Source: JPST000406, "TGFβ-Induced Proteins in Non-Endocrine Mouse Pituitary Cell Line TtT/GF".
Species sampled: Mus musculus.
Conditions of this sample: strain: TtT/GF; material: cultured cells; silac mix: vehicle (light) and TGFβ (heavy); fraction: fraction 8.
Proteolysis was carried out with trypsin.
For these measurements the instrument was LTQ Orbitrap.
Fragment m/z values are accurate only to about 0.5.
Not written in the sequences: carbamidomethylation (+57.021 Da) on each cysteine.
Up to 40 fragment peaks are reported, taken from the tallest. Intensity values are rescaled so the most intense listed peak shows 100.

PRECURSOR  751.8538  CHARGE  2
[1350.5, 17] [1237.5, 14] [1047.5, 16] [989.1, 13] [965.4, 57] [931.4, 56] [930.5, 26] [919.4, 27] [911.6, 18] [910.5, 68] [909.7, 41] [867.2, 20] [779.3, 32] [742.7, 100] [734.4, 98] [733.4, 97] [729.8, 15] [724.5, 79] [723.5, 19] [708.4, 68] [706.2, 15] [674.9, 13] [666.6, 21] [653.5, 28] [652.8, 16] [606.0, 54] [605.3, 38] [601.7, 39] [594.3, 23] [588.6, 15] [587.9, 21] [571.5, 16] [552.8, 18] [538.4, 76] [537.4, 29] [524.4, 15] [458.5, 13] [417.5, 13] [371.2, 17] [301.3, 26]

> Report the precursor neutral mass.
A neutral mass of 1501.693 Da follows from (m/z − 1.00728) × 2.

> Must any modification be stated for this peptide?
Yes, this peptide carries a heavy SILAC label on K12.

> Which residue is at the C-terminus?
Lysine, K.

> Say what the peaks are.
{"538.4": "y5", "653.5": "y6 +D", "724.5": "y7 +A", "910.5": "y8 +W", "1047.5": "y9 +H", "524.4": "y9++", "606.0": "y10++ +Y", "779.3": "b5", "965.4": "b7 +AD", "1237.5": "b10 +GTN", "1350.5": "b11 +I", "742.7": "precursor-H2O++", "911.6": "y8 isotope"}

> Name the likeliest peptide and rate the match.
YEYHWADGTNIK(+6), 99%

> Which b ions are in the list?
b5, b7, b10 and b11.

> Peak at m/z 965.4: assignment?
It is b7 at m/z 965.4: the first 7 residues (YEYHWAD), charge 1+.